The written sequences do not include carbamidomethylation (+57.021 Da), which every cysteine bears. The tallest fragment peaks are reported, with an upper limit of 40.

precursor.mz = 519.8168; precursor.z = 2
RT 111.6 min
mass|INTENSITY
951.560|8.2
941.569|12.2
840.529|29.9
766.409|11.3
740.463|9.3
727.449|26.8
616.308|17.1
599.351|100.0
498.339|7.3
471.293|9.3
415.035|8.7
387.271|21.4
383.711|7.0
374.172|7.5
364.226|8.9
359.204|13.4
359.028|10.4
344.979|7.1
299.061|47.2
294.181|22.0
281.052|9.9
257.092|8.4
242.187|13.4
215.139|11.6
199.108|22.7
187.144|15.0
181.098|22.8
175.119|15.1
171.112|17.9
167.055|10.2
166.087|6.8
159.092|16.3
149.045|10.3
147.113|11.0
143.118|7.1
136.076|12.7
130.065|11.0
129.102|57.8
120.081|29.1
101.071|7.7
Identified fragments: 599.35: y5, 840.53: y7, 727.45: y6, 181.10: b2-H2O, 199.11: b2, 294.18: b3-H2O, 387.27: y3, 171.11: a2, 175.12: y1, 187.14: int TL-CO, 242.19: int LK, 941.57: y8, 215.14: int TL, 471.29: y8^2, 364.23: y6^2
ID: PTLKPDVLR (confident)
PTMs: none
Matched intensity: 50%
Bonds covered: 6 of 8
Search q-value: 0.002
Precursor neutral mass: 1037.619 Da
Termini: one end was not made by the enzyme

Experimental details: The digest was prepared with trypsin. Fragmentation by HCD.